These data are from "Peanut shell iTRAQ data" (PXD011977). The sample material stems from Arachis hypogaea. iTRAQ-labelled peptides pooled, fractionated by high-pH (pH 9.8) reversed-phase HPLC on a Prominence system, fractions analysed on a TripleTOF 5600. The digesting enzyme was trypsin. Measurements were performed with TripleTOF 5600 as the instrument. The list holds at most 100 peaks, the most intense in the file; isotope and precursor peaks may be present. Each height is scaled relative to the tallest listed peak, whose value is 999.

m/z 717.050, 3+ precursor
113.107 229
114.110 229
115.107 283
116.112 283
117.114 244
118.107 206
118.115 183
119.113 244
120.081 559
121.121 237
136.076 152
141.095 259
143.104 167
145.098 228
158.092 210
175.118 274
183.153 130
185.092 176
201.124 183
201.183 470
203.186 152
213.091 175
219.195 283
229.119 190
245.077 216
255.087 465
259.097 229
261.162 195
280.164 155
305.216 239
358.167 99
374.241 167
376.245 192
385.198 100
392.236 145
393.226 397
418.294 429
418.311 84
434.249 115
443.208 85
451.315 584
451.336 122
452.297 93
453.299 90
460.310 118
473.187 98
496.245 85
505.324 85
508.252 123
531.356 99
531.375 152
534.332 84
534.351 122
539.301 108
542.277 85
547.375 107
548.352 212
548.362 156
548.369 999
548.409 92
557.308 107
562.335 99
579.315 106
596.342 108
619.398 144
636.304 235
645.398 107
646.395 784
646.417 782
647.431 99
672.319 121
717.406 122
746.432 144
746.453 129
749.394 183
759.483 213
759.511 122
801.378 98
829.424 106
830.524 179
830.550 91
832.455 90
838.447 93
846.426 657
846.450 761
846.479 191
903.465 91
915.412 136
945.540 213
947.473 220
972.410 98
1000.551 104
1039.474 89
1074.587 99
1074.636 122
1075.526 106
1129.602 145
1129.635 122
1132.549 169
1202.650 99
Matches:
1) [iTRAQ8plex]-LLDIADEQTPLQDAFR [near certain, 99%]
Mods: an iTRAQ 8-plex tag on the N-terminus | Chemical formula: C88[13C]7H153N24[15N]O31 | Monoisotopic mass: 2148.1370 Da | Explained intensity: 34% | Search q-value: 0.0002 | Observed mass: 2148.128 Da | Stretches of unproven order: A14-F15
Fragment annotation: 175.118 [y1] | 393.226 [y3] | 508.252 [y4] | 636.304 [y5] | 749.394 [y6] | 846.450 [y7] | 947.473 [y8] | 1075.526 [y9] | 418.294 [b1] | 531.375 [b2] | 646.417 [b3] | 759.483 [b4] | 830.524 [b5] | 945.540 [b6] | 1074.587 [b7] | 1202.650 [b8] | 158.092 [y1-NH3] | 829.424 [y7-NH3] | 801.378 [y14-NH3++] | 113.107 [reporter] | 114.110 [reporter] | 115.107 [reporter] | 116.112 [reporter] | 117.114 [reporter] | 118.107 [reporter] | 118.115 [reporter] | 119.113 [reporter] | 121.121 [reporter]